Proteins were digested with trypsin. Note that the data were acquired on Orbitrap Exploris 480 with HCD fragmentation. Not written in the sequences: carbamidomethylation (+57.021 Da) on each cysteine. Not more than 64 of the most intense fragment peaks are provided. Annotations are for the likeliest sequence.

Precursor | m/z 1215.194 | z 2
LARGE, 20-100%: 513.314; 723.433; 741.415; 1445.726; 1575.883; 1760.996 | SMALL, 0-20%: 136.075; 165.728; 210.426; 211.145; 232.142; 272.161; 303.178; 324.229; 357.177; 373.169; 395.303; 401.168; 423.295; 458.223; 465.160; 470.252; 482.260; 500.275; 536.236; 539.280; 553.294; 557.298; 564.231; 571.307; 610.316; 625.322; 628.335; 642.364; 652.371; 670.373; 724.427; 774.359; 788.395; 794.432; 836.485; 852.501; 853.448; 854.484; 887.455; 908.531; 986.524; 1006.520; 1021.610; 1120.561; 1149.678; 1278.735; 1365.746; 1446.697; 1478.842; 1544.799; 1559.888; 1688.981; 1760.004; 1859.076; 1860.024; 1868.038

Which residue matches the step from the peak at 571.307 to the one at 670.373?
Taking the difference yields 99.066, in agreement with valine (V), residue mass 99.068.

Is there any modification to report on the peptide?
No modification to report.

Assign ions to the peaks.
[(232.142, "y2 +GR"), (303.178, "y3 +A"), (513.314, "y5 +PI"), (908.531, "y9"), (1021.610, "y10 +L"), (1149.678, "y11 +Q"), (1278.735, "y12 +E"), (1365.746, "y13 +S"), (1478.842, "y14 +L"), (1575.883, "y15 +P"), (1688.981, "y16 +L"), (1760.004, "y17 +A"), (1859.076, "y18 +V"), (272.161, "b3 +TLG"), (500.275, "b5 +ID"), (571.307, "b6 +A"), (670.373, "b7 +V"), (741.415, "b8 +A"), (854.484, "b9 +L"), (482.260, "b5-H2O"), (553.294, "b6-H2O"), (652.371, "b7-H2O"), (836.485, "b9-H2O"), (211.145, "LP internal"), (324.229, "LPL internal"), (357.177, "GIDA internal"), (458.223, "LSEQ internal"), (1760.996, "y17 iso1")]

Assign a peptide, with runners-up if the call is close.
TLGIDAVALPLSEQLGQPLPIAGR (0.95)

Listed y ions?
y2, y3, y5, y9, y10, y11, y12, y13, y14, y15, y16, y17 and y18.

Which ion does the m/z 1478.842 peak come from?
The ion y14 gives the peak at m/z 1478.842; it corresponds to the last 14 residues (LSEQLGQPLPIAGR), charge 1+.

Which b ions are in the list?
b3, b5, b6, b7, b8 and b9.